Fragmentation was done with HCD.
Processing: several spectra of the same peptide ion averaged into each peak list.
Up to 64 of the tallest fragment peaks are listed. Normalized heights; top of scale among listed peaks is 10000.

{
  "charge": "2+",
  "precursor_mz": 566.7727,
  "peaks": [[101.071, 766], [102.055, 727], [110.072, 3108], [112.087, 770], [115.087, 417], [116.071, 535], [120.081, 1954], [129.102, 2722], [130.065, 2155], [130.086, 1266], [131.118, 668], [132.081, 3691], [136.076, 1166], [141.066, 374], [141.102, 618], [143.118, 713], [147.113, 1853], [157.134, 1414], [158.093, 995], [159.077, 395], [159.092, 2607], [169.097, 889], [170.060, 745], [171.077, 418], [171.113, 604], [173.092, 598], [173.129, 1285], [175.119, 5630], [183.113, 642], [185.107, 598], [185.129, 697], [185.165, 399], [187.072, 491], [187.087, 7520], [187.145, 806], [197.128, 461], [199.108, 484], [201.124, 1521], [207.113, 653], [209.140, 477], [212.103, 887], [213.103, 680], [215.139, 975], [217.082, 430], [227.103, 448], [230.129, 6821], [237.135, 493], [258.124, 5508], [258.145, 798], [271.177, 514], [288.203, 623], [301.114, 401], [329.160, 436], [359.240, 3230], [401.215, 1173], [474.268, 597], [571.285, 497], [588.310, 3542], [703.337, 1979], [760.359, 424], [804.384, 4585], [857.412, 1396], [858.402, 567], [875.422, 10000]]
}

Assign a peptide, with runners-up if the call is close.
{"AWATDNDALR": "99%"}

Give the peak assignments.
175.119 y1; 288.203 y2; 359.240 y3; 474.268 y4; 588.310 y5; 703.337 y6; 804.384 y7; 875.422 y8; 258.124 b2; 329.160 b3; 158.093 y1-NH3; 271.177 y2-NH3; 571.285 y5-NH3; 857.412 y8-H2O; 858.402 y8-NH3; 230.129 a2; 157.134 internal AL-CO; 159.077 internal DA-CO; 173.092 internal AT; 185.129 internal AL; 187.072 internal DA; 217.082 internal TD; 301.114 internal NDA; 112.087 imm R-NH3; 159.092 imm W

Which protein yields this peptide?
Polyamine aminopropyltransferase (speE, P09158), residues 234 to 243.

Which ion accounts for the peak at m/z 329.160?
The peak at m/z 329.160 comes from b3, that is, the first 3 residues (AWA), charge 1+.